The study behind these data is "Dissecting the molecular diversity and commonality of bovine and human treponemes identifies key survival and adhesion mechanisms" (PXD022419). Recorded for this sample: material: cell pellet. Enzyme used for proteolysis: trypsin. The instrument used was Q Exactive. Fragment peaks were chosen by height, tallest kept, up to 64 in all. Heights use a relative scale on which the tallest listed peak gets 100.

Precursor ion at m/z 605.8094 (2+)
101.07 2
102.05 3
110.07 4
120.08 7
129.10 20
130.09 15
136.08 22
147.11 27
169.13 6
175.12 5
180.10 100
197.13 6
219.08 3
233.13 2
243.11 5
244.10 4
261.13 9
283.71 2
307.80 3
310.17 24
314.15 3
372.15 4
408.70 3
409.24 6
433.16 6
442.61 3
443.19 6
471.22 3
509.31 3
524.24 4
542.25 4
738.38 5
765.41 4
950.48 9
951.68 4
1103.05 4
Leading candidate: LM(ox)ANQEVVYK (0.99)
Molecular formula: C53H87N13O17S | Mass error: -1.7 ppm | Matched intensity: 46% | Bond coverage: 5 of 9 | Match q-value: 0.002 | Protein match: Uncharacterized protein (HMPREF9195_01999, A0AA87TE66) | Location: 301-310 | Precursor neutral mass: 1209.604 Da
Labelled peaks: [(101.07, "immonium Q"), (102.05, "immonium E"), (129.10, "y1-H2O"), (130.09, "y1-NH3"), (136.08, "immonium Y"), (147.11, "y1"), (197.13, "b2-CH4SO"), (261.13, "b2"), (310.17, "y2"), (314.15, "internal-ANQ"), (372.15, "internal-NQE"), (409.24, "y3"), (443.19, "internal-ANQE"), (471.22, "internal-NQEV"), (765.41, "y6")]